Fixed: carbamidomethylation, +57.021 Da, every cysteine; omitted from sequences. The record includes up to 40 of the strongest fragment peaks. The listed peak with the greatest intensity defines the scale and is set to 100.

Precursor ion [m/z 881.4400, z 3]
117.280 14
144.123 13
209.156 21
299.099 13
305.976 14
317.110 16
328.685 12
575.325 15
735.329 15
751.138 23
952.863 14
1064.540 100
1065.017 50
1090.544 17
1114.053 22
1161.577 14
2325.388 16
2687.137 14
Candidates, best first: {"DGGSVVGASVFYKDVAGLDTEGSKQR": "uncertain, 60%"}
Measured neutral mass: 2641.298 Da
Labelled peaks:
299.099 → b4-H2O+
317.110 → b4+
575.325 → y5+
1064.540 → y20++
1090.544 → y10+
1114.053 → y21++
1161.577 → y11+

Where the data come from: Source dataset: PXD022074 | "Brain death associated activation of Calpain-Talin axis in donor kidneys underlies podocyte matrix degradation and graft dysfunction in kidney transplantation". Sample source (organism): Homo sapiens. Sample conditions: run type: fraction series; material: kidney cortex biopsy, pooled; fraction: gel slice 03. The proteins had been digested by trypsin. Instrument | Q Exactive HF.